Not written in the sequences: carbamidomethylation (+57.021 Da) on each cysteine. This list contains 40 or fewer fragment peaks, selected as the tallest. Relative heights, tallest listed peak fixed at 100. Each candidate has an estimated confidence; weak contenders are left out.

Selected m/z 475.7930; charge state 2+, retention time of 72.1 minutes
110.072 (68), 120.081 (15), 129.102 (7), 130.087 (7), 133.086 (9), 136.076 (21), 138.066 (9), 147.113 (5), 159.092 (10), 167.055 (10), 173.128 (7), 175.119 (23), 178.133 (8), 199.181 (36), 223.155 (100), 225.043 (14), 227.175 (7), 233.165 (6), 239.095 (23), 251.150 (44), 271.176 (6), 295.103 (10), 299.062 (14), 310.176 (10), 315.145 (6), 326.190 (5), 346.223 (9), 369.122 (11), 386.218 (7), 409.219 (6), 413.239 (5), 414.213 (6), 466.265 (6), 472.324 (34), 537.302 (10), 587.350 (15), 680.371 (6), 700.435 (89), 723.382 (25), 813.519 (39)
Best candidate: HILDALLR - firm
Mods: none
Calculated mass: 949.5709 Da
Precursor error: +0.6 ppm
Matched intensity: 64%
Bond coverage: 5 of 7
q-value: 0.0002
From protein: Phosphoribosylformylglycinamidine synthase (A0A0F7SFA4)
Peak annotations: 223.155 is a2; 700.435 is y6; 110.072 is imm H; 251.150 is b2; 813.519 is y7; 199.181 is internal IL-CO; 472.324 is y4; 175.119 is y1; 587.350 is y5; 346.223 is b3-H2O; 227.175 is internal IL; 271.176 is y2-NH3; 413.239 is internal ILDA

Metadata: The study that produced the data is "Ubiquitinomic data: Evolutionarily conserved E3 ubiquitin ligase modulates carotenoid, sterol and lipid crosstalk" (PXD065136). This one is from Phaffia rhodozyma. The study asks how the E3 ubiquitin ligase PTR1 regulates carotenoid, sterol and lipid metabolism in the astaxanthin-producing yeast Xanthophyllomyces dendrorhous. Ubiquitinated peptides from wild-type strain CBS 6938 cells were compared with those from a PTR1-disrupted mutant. Sample conditions: strain: CBS 6938; genotype: wild type; material: cells; time: 12 h culture; extract: K-ε-GG ubiquitin remnant peptide enrichment. Cleaved with trypsin. The mass spectrometer used was Q Exactive HF-X, with HCD as the fragmentation method.